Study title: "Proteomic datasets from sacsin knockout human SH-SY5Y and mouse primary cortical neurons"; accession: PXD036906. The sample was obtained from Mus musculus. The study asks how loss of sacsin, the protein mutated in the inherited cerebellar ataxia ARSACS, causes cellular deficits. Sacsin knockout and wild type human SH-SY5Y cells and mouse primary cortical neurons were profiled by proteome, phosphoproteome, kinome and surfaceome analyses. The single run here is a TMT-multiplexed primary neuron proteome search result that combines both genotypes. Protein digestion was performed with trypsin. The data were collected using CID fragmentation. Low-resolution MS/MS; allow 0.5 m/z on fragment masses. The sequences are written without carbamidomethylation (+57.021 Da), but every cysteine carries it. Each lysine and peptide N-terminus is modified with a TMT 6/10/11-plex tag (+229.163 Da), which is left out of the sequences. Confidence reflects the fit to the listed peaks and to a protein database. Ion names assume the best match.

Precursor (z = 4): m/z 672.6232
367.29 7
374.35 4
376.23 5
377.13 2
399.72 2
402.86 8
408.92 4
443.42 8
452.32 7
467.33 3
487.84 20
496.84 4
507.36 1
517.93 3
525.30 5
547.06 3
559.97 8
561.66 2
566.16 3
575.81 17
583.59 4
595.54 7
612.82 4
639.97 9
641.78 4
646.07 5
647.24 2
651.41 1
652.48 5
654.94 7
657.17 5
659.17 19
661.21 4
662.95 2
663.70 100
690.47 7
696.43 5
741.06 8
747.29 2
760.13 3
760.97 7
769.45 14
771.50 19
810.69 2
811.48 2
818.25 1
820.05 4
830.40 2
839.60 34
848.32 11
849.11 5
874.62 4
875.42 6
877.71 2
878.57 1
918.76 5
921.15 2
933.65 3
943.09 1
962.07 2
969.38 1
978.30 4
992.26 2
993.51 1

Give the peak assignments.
[(376.23, "y1 +K"), (639.97, "y7^2"), (741.06, "y9^2 +TT"), (769.45, "y10^2 +G"), (820.05, "y11^2 +T"), (848.32, "y12^2 +G"), (771.50, "y19^3"), (575.81, "b10^2"), (839.60, "y12-H2O^2")]

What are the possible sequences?
FGIVTSSAGTGTTEDTEAKK (confidence 0.99)

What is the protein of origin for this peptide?
SAP domain-containing ribonucleoprotein (Sarnp, Q9D1J3), residues 181 to 200.

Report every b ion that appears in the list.
b10.

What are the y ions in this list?
y1, y7, y9, y10, y11, y12 and y19.